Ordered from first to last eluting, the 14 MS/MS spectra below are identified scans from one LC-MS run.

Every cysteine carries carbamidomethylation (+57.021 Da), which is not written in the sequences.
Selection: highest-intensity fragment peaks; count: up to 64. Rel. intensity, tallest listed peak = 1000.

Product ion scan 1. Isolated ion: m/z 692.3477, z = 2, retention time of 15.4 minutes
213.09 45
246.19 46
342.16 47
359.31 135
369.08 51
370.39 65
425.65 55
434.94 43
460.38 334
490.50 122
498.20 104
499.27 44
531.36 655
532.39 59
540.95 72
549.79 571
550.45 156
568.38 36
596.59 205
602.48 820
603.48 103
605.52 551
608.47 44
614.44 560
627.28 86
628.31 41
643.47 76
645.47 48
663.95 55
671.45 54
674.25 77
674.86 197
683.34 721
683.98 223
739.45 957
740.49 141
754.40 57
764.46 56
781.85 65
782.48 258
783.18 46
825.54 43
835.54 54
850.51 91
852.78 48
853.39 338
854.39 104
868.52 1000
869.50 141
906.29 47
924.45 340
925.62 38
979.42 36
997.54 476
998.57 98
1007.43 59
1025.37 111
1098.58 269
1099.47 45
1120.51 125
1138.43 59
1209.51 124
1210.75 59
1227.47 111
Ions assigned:
246.19  y2 +AR
359.31  y3 +I
460.38  y4 +T
531.36  y5 +A
602.48  y6 +A
739.45  y7 +H
370.39  y7^2+
868.52  y8 +E
434.94  y8^2+
997.54  y9 +E
1098.58  y10 +T
549.79  y10^2+
614.44  y11^2+ +E
663.95  y12^2+ +V
782.48  b7
853.39  b8 +A
924.45  b9 +A
1025.37  b10 +T
1138.43  b11 +I
1209.51  b12 +A
342.16  y3-17
850.51  y8-18
490.50  y9-18^2+
369.08  b4-18
498.20  b5-18
627.28  b6-18
764.46  b7-18
835.54  b8-18
1007.43  b10-18
1120.51  b11-18
754.40  a7
605.52  b12^2+ or y11-18^2+
683.34  p-18^2+
532.39  y5 M+1
603.48  y6 M+1
740.49  y7 M+1
854.39  b8 M+1
869.50  y8 M+1
925.62  b9 M+1
998.57  y9 M+1
1099.47  y10 M+1
Top hit: GVETEEHAATIAR
Chance of being right: 0.99
Alternatives: -
Modifications: none
Formula: C57H94N18O22
Backbone bonds with an ion: 12 of 12
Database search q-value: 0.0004

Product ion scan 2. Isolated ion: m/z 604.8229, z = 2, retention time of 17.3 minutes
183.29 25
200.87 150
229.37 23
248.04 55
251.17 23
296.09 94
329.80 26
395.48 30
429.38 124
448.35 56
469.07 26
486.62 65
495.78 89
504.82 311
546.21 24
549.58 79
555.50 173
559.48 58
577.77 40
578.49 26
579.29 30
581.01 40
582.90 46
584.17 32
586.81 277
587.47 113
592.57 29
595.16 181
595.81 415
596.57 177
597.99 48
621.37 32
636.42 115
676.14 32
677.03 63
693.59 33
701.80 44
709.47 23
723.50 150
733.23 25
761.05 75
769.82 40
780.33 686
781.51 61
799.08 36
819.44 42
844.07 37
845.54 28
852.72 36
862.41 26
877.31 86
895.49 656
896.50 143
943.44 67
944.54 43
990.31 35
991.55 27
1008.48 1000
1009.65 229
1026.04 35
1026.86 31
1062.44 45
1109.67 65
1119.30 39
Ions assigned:
248.04  y2 +TK
448.35  y4 +TV
549.58  y5 +T
636.42  y6 +S
723.50  y7 +S
780.33  y8 +G
895.49  y9 +D
1008.48  y10 +L
504.82  y10^2+
1109.67  y11 +T
429.38  b4
862.41  b9
1062.44  b11 +VT
495.78  y10-18^2+
183.29  b2-18
296.09  b3-18
943.44  b10-18
555.50  y11^2+ or b6-18
595.81  p-18^2+
781.51  y8 M+1
896.50  y9 M+1
944.54  b10-18 M+1
1009.65  y10 M+1
Top hit: VTLDGSSTTVTK
Chance of being right: 0.99
Alternatives: -
Modifications: none
Formula: C50H89N13O21
Backbone bonds with an ion: 11 of 11
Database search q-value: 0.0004

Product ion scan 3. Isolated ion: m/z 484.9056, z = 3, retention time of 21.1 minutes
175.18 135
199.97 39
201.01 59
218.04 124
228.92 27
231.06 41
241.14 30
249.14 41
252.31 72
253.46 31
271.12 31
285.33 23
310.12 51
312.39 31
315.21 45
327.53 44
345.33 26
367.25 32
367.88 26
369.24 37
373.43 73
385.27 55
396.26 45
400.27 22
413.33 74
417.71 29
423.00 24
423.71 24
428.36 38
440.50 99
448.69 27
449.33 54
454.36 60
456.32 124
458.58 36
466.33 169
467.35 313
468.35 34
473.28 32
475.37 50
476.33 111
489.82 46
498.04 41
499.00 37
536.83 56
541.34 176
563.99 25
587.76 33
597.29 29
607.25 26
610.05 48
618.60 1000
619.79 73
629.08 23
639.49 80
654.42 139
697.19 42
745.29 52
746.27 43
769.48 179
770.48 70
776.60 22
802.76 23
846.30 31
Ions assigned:
745.29  y6
618.60  y10^2+
218.04  b2 +GC
607.25  b5 +YIL
467.35  b8^2+ +TPE
476.33  b4-18
466.33  y11^3+ or a4
Top hit: GCYILTPEEKDK
Chance of being right: 0.90
Alternatives: -
Modifications: only the fixed ones
Formula: C63H101N15O22S
Backbone bonds with an ion: 4 of 11
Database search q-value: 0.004

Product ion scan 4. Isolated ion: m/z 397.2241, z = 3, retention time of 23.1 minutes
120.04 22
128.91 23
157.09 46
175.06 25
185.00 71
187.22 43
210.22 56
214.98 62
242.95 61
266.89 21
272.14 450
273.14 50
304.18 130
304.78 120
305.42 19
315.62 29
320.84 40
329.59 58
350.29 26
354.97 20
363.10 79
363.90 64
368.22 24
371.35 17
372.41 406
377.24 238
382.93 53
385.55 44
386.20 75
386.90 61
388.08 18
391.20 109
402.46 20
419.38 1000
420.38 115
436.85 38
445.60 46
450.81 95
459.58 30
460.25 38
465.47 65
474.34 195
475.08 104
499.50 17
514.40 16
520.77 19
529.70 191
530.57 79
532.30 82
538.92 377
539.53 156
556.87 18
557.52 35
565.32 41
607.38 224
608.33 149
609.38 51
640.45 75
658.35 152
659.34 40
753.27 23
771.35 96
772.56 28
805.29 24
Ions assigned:
175.06  y1 +R
272.14  y2 +P
419.38  y3 +F
532.30  y4 +L
474.34  y8^2+
538.92  y9^2+ +E
658.35  b6
771.35  b7 +L
386.20  b7^2+
157.09  y1-18
529.70  y9-18^2+
377.24  b7-18^2+
450.81  b8-18^2+
391.20  p-18^3+
120.04  imm(F)
420.38  y3 M+1
659.34  b6 M+1
Top hit: IEKGETLFPR
Chance of being right: 0.99
Alternatives: -
Modifications: none
Formula: C54H88N14O16
Backbone bonds with an ion: 6 of 9
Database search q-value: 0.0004

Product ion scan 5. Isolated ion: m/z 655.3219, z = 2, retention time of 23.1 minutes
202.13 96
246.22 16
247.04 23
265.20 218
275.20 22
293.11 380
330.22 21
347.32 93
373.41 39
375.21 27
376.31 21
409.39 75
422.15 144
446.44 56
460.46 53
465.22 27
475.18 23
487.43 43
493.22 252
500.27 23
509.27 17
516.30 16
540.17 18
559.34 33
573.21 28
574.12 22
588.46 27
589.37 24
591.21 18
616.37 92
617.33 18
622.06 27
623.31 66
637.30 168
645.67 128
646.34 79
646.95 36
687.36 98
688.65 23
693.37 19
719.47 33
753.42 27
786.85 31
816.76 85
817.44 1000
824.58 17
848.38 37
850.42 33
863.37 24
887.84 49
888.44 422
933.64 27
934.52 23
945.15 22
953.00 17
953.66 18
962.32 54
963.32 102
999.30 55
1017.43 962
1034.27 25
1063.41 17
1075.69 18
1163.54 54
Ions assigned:
347.32  y3 +AEK
817.44  y7
409.39  y7^2+
888.44  y8 +A
1017.43  y9 +E
293.11  b2 +YE
422.15  b3 +E
493.22  b4 +A
850.42  b7 +PM(+15.99)I
963.32  b8 +I
1163.54  b10 +AE
330.22  y3-17
275.20  b2-18
475.18  b4-18
265.20  a2
465.22  a4
646.34  p-18^2+
Top hit: YEEAPM(+15.99)IIAEK
Chance of being right: 0.99
Alternatives: -
Modifications: oxidation on M6
Formula: C58H92N12O20S
Backbone bonds with an ion: 6 of 10
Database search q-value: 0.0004

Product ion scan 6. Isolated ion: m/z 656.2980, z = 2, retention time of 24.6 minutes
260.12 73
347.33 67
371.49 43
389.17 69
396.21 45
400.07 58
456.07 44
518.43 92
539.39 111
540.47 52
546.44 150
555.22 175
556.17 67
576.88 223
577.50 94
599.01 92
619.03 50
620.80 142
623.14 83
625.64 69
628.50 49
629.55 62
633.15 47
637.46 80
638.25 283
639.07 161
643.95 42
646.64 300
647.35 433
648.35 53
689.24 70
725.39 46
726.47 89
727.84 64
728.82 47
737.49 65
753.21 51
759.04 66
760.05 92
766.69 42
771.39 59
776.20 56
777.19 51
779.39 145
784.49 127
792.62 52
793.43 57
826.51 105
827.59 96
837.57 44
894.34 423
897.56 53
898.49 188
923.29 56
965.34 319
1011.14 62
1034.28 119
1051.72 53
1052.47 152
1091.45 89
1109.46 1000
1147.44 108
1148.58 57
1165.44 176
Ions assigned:
389.17  y3 +EIK
518.43  y4 +E
779.39  y6 +NF
894.34  y7 +D
965.34  y8 +A
1109.46  y10 +GS
555.22  y10^2+
620.80  y11^2+ +M
923.29  b9
1165.44  b11 +EI
1091.45  y10-18
546.44  y10-18^2+
400.07  b5-18
776.20  b8-18
1034.28  b10-18
1147.44  b11-18
1052.47  y9 or b10
647.35  p-18^2+
Top hit: AMGSADNFEEIK
Chance of being right: 0.99
Alternatives: -
Modifications: none
Formula: C55H86N14O21S
Backbone bonds with an ion: 8 of 11
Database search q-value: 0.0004

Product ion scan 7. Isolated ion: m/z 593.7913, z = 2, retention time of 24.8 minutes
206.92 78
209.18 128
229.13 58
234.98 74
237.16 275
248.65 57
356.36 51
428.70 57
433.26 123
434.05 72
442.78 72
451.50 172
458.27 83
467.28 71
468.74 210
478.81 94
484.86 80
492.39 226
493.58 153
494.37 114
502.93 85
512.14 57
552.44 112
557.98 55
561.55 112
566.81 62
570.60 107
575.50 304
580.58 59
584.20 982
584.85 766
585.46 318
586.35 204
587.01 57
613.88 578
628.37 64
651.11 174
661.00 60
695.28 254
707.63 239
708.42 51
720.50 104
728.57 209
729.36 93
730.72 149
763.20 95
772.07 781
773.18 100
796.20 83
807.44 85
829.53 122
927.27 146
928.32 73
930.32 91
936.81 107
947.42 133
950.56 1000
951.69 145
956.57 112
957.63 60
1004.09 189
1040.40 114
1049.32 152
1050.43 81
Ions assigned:
492.39  y4
720.50  y6 +LD
950.56  y8 +DD
1049.32  y9 +V
237.16  b2 +HV
467.28  b4 +DD
695.28  b6 +LD
796.20  b7 +T
927.27  b8 +M
1040.40  b9 +I
209.18  a2
584.85  p-18^2+
928.32  b8 M+1
951.69  y8 M+1
1050.43  y9 M+1
Top hit: HVDDLDTMIK
Chance of being right: 0.99
Alternatives: -
Modifications: none
Formula: C50H83N13O18S
Backbone bonds with an ion: 7 of 9
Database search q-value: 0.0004

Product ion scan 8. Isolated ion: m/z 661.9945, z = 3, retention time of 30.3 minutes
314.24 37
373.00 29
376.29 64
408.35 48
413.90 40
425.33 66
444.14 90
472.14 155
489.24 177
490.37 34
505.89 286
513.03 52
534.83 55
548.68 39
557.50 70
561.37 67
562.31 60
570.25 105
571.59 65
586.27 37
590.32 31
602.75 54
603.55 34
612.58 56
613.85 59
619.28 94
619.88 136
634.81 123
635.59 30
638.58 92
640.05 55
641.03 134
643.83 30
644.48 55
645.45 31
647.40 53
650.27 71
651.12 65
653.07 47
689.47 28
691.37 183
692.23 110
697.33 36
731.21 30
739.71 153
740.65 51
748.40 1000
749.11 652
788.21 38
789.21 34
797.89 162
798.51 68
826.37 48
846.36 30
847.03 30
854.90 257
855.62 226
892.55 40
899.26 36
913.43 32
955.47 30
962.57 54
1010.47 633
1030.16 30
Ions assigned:
376.29  y4
826.37  y8
955.47  y9 +E
534.83  y10^2+ +L
691.37  y13^2+ +ANQ
797.89  y15^2+ +VN
854.90  y16^2+ +N
619.28  y17^3+ +M(+15.99)
638.58  y18^3+ +G
788.21  b8
586.27  b6-17
472.14  b5-17 or y5-17
489.24  y5 or b5
748.40  y14^2+ or b14^2+
Top hit: AGM(+15.99)NVNANQLESHLLSGGR
Chance of being right: 0.99
Alternatives: -
Modifications: oxidation on M3
Formula: C80H134N28O29S
Backbone bonds with an ion: 10 of 18
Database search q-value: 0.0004

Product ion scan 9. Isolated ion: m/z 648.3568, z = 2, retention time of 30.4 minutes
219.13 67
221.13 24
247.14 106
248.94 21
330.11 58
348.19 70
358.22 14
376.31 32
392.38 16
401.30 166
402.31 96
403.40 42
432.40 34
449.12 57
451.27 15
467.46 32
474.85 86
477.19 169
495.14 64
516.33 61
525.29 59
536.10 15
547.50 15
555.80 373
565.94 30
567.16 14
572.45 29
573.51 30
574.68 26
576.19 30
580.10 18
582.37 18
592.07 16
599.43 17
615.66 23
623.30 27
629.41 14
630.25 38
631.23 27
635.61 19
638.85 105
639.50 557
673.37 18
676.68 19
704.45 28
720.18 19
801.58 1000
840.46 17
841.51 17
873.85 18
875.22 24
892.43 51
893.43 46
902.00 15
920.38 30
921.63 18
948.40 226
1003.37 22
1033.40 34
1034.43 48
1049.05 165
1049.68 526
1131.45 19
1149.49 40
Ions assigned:
376.31  y4
576.19  y6 +TV
704.45  y7 +Q
801.58  y8 +P
401.30  y8^2+
948.40  y9 +F
474.85  y9^2+
1049.68  y10 +T
525.29  y10^2+
247.14  b2 +FV
348.19  b3 +T
495.14  b4 +F
920.38  b8
1149.49  b11 +TGA
330.11  b3-18
477.19  b4-18
1003.37  b9-18
219.13  a2
892.43  a8
639.50  p-18^2+
Top hit: FVTFPQTVTGAK
Chance of being right: 0.99
Alternatives: -
Modifications: none
Formula: C61H94N14O17
Backbone bonds with an ion: 7 of 11
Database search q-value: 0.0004

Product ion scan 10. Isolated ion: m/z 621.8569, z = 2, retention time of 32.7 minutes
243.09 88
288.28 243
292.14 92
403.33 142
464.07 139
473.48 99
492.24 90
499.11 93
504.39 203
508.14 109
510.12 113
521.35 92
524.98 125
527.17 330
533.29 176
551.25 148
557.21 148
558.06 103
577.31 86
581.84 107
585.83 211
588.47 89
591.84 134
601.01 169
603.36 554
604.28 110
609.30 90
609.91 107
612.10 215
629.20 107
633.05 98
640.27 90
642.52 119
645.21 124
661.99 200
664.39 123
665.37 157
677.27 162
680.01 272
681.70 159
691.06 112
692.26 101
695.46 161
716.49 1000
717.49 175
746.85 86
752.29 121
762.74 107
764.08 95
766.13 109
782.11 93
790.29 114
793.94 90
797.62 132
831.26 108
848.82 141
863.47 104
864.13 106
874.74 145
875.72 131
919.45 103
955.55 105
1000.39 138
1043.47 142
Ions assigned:
288.28  y2 +LR
403.33  y3 +D
504.39  y4 +T
603.36  y5 +V
716.49  y6 +I
243.09  b2 +IE
527.17  b5 +ANV
955.55  b9
604.28  y5 M+1
717.49  y6 M+1
Top hit: IEANVIVTDLR
Chance of being right: 0.99
Alternatives: -
Modifications: none
Formula: C54H95N15O18
Backbone bonds with an ion: 6 of 10
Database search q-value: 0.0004

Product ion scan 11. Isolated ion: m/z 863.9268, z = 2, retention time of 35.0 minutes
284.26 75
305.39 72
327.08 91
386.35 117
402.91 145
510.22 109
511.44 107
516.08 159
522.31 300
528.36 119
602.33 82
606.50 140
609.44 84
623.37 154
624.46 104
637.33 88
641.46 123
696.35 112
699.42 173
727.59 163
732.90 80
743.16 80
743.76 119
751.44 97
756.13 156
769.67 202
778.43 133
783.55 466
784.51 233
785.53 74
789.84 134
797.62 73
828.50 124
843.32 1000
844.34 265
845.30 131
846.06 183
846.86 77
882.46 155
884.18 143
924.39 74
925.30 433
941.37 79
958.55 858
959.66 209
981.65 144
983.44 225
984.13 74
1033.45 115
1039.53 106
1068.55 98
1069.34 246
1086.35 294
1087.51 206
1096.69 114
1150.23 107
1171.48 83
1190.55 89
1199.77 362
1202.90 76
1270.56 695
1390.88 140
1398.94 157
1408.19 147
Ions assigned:
602.33  y5
843.32  y8 +PSG
958.55  y9 +D
1086.35  y10 +Q
1199.77  y11 +L
1270.56  y12 +A
1398.94  y13 +Q
528.36  b6
641.46  b7 +L
981.65  b10 +QDP
1068.55  b11 +S
941.37  y9-17
510.22  b6-18
623.37  b7-18
751.44  b8-18
844.34  y8 M+1
959.66  y9 M+1
1087.51  y10 M+1
Top hit: GSALQALQDPSGPWGDK
Chance of being right: 0.99
Alternatives: -
Modifications: none
Formula: C75H115N21O26
Backbone bonds with an ion: 9 of 16
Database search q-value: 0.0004

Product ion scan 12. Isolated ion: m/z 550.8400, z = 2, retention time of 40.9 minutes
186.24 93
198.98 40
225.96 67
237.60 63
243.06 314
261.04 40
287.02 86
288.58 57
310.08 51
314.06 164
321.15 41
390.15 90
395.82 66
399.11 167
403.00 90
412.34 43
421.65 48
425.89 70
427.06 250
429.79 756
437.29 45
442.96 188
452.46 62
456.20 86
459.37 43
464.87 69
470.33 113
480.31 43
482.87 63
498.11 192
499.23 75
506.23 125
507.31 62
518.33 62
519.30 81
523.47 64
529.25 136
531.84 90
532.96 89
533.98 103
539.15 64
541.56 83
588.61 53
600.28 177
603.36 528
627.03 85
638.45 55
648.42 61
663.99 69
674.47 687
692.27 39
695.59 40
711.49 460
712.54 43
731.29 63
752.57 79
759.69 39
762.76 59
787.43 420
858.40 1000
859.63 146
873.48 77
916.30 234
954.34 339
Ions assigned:
456.20  y4
603.36  y5 +F
674.47  y6 +A
787.43  y7 +I
916.30  y8 +E
314.06  b3 +IAE
427.06  b4 +I
498.11  b5 +A
954.34  b9
399.11  a4
541.56  p-18^2+
499.23  b5 M+1
Top hit: IAEIAFPLVK
Chance of being right: 0.99
Alternatives: -
Modifications: none
Formula: C54H89N11O13
Backbone bonds with an ion: 6 of 9
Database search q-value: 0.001

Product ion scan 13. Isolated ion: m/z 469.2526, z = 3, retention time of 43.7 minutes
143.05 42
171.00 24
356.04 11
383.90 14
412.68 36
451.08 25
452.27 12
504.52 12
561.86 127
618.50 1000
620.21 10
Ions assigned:
561.86  y9^2+
618.50  y10^2+ +L
412.68  y10^3+
171.00  b2 +GI
143.05  a2
Top hit: GILDQIFDSNRK
Chance of being right: 0.90
Alternatives: -
Modifications: none
Formula: C61H100N18O20
Backbone bonds with an ion: 2 of 11
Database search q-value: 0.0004

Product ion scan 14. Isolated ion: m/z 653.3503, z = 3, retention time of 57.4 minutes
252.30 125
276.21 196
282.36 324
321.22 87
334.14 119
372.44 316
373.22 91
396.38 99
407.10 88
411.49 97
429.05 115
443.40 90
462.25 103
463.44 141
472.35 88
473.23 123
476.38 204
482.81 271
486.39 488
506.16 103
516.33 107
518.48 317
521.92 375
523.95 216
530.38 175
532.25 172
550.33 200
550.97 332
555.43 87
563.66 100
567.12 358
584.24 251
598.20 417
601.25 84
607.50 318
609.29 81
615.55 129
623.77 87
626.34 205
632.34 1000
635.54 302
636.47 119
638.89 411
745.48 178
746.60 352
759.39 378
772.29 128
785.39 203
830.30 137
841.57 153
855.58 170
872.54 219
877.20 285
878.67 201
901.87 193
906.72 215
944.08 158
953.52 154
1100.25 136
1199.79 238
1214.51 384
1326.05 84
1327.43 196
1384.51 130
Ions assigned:
276.21  y2 +EK
518.48  y4 +EI
632.34  y5 +N
745.48  y6 +L
1199.79  y10
830.30  y15^2+
530.38  b5
601.25  b6 +A
759.39  b8 +AS
872.54  b9 +L
486.39  b10^2+ +V
550.97  b11^2+ +E
607.50  b12^2+ +I
785.39  b15^2+ +LNE
906.72  b17^2+ +IE
841.57  y7-17
878.67  y16-18^2+
Top hit: IADETAASLVEILNEIEK
Chance of being right: 0.99
Alternatives: -
Modifications: none
Formula: C85H144N20O32
Backbone bonds with an ion: 13 of 17
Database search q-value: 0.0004

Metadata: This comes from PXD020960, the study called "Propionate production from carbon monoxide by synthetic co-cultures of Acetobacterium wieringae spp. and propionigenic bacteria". Species listed for the study: Acetobacterium wieringae and Anaerotignum neopropionicum DSM 3847. The sample: strain: Acetobacterium wieringae strain JM + Anaerotignum neopropionicum DSM 3847; material: cell pellet; treatment: carbon monoxide with 20 mM acetate; medium: basal medium with 1 mM formate, 0.1 g/L yeast extract, 20 mM acetate, CO/N2/CO2 (50:30:20) headspace; time: day 15; extract: SDS lysate, in-gel trypsin digest; fraction: gel slice 1. The digestion used trypsin. Fragmentation by CID; spectra measured on LTQ Orbitrap. MS2 resolution: low (0.5 m/z tolerance).